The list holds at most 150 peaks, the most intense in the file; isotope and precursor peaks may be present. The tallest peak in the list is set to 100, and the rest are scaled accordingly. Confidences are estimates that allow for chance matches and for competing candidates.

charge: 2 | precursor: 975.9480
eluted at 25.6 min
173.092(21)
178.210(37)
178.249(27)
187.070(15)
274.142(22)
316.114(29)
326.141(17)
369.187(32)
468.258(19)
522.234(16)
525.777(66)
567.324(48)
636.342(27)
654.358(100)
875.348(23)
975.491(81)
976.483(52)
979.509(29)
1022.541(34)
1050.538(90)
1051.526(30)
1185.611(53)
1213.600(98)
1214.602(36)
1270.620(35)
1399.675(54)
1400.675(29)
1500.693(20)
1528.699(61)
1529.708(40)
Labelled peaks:
173.09	y2-H2O
187.07	int. GE
274.14	y3-H2O
316.11	int. GEE
369.19	b3
468.26	b4
525.78	b11²⁺
567.32	b5
636.34	b6-H2O
654.36	b6
979.51	b10
1022.54	a11
1050.54	b11
1185.61	a12
1213.60	b12
1214.60	b12 iso1
1270.62	b13
1399.68	b14
1400.68	b14 iso1
1528.70	b15
1529.71	b15 iso1
Sequence: RPDVVSPGGNAYGEEMTAT (prob. 99%)
Modifications: none
Elemental formula: C81H127N23O31S
Monoisotopic mass: 1949.8789 Da
Intensity explained: 76%
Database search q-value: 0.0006
Residues whose order the peaks leave open: R1-D3, P7-N10, M16-T19

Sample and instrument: Organism of origin: Pyropia haitanensis. The sample: material: thalli; treatment: desiccation to 5% relative water content. The proteins were cleaved with trypsin. Instrument: Orbitrap Fusion Lumos, HCD.